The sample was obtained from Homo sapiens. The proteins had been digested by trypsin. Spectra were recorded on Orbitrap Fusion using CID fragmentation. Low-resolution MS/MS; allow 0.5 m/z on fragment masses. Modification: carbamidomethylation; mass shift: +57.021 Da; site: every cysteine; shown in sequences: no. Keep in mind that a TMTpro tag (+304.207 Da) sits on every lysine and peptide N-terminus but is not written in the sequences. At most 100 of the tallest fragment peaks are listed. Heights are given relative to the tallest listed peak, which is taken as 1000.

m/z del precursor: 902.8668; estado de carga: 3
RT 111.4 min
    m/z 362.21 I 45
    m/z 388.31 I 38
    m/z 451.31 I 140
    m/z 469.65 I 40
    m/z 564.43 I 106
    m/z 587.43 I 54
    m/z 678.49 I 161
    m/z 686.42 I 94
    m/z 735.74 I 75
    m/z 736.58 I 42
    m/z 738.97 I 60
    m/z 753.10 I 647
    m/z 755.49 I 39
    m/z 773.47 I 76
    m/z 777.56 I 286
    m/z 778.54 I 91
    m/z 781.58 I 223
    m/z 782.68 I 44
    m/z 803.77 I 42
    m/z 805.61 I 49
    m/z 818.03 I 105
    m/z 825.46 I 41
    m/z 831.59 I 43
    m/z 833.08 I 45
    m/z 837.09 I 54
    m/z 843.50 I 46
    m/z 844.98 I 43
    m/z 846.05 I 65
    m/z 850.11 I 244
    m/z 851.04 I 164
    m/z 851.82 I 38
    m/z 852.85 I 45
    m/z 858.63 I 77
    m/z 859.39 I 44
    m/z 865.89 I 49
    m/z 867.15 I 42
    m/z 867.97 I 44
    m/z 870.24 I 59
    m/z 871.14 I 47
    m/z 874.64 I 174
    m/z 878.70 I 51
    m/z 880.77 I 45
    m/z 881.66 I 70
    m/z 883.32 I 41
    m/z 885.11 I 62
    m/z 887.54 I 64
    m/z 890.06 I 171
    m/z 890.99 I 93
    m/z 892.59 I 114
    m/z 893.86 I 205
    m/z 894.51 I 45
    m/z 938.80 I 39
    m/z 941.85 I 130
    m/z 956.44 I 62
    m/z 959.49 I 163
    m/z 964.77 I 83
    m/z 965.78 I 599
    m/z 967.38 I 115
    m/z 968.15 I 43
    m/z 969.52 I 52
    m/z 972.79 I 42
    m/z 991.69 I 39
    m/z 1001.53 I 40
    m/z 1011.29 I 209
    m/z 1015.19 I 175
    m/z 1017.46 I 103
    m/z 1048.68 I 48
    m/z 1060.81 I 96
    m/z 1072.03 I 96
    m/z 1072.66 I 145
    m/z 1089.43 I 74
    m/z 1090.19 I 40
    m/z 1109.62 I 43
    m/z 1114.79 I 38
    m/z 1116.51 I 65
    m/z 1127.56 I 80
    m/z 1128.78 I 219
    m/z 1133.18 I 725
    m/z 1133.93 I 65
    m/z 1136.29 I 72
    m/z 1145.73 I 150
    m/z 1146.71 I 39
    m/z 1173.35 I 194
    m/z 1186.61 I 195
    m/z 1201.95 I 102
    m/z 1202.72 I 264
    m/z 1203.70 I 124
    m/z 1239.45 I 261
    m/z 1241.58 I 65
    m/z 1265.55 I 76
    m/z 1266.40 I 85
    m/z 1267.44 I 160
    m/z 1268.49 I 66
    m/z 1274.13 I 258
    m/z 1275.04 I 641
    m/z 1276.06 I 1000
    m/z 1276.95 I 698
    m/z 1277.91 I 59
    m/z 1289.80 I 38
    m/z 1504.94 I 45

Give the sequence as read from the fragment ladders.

Precursor record: m/z 902.8668 | charge 3+ | neutral mass 2705.579 Da.

y series from the C-terminal end, starting value H2O + H+ (19.018):
y1 451.31: +432.29 = K(+304.21)
y2 564.43: +113.12 = L/I
y3 678.49: +114.06 = N
y4 777.56: +99.07 = V
y5 892.59: +115.03 = D
y6 991.69: +99.10 = V
y7 1048.68: +56.99 = G
y8 1145.73: +97.05 = P
y9 1202.72: +56.99 = G
Remainder from the last y ion to MH+: 1503.87 = an unread stretch

In the b series, reading runs from the N-terminus and begins at a proton (1.007):
b1 362.21: +361.20 = G with the terminal +304.21
b3 587.43: +225.22 = possibly P + Q (order not shown)
b4 686.42: +98.99 = V
b5 773.47: +87.05 = S
b 959.49: +186.02 = possibly W, or A + D, or E + G, or S + V (order not shown)
b 1072.66: +113.17 = L/I
b 1504.94: +432.28 = K(+304.21)

Sequence with mass gaps: G(225.22 Da)VS(186.02 Da)LKGPGVDVNLK. Read L as L or I.

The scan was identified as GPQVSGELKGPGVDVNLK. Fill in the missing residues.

Gap 225.22 -> PQ (225.111)
Gap 186.02 -> GE (186.064)
Its calculated mass is 2705.590 Da, and the precursor gives 2705.579.

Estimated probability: 0.99
Peak labels: 451.31 [y1+] | 564.43 [y2+] | 678.49 [y3+] | 777.56 [y4+] | 892.59 [y5+] | 991.69 [y6+] | 1048.68 [y7+] | 1145.73 [y8+] | 1202.72 [y9+] | 818.03 [y10++] | 1011.29 [y14++] | 1060.81 [y15++] | 1173.35 [y17++] | 362.21 [b1+] | 587.43 [b3+] | 686.42 [b4+] | 773.47 [b5+] | 959.49 [b7+] | 1072.66 [b8+] | 1504.94 [b9+] | 753.10 [b9++] | 781.58 [b10++] | 858.63 [b12++] | 965.78 [b14++] | 1015.19 [b15++] | 1072.03 [b16++] | 755.49 [b5-H2O+] | 874.64 [y11++ or y5-H2O+] | 1128.78 [b17++ or y8-NH3+] | 778.54 [y4+ isotope] | 1146.71 [y8+ isotope] | 1203.70 [y9+ isotope]